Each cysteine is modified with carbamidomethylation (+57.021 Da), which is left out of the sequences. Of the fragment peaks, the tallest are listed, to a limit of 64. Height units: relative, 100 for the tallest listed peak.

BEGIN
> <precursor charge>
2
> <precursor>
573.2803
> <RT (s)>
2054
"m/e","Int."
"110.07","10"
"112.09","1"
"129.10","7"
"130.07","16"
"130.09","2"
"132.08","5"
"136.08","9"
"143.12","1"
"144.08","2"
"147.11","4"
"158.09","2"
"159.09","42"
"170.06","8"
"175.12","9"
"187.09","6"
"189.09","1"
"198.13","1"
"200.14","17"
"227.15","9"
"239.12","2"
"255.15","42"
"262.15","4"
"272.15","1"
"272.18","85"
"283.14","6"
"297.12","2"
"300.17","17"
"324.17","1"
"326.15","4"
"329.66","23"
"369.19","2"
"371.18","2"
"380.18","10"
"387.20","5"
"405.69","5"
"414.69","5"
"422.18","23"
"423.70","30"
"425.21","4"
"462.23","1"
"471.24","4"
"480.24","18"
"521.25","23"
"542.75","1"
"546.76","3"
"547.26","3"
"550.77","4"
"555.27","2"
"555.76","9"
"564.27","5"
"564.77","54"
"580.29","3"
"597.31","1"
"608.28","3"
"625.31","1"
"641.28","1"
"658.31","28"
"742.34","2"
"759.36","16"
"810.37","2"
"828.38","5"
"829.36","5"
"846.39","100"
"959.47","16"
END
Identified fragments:
175.12,y1
262.15,y2
422.18,y3
521.25,y4
658.31,y5
329.66,y5(2+)
759.36,y6
380.18,y6(2+)
846.39,y7
423.70,y7(2+)
959.47,y8
480.24,y8(2+)
300.17,b2
387.20,b3
625.31,b5
158.09,y1-NH3
641.28,y5-NH3
371.18,y6-H2O(2+)
828.38,y7-H2O
829.36,y7-NH3
414.69,y7-H2O(2+)
471.24,y8-H2O(2+)
369.19,b3-H2O
272.18,a2
597.31,a5
564.27,prec-H2O(2+)
564.77,prec-NH3(2+)
189.09,internal ST
239.12,internal TH
326.15,internal STH
425.21,internal STHV
110.07,imm H
112.09,imm R-NH3
159.09,imm W
Likeliest peptide: WLSTHVCSR - 99%
Elemental formula: C49H76N16O14S
Monoisotopic mass: 1144.5448 Da
Backbone bonds with an ion: 8 of 8
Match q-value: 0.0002
Protein's organism: Felis catus
Order taken from the database: none

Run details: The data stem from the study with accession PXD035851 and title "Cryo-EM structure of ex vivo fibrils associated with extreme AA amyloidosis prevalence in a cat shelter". The sample material stems from Felis catus. AA amyloid fibrils were extracted post-mortem from the kidney of a domestic short hair cat that died of renal failure in a shelter with high AA amyloidosis prevalence. The fibril extract was analysed by cryo-EM for structure and by LC-MS/MS to identify the fibril protein (serum amyloid A). There is a single proteomics run and no comparison groups. Kidney amyloid fibrils extracted by collagenase digestion, Tris-EDTA homogenisation and water extraction; urea/DTT solubilised, alkylated, trypsin digested, C18 cleanup; nanoLC C18 70 min gradient, Q Exactive positive mode, top-10 HCD DDA. Sample details: strain: domestic short hair; material: kidney; health: AA amyloidosis with renal failure; setting: animal shelter. The peptides come from proteins digested with trypsin. These are HCD spectra acquired on Q Exactive.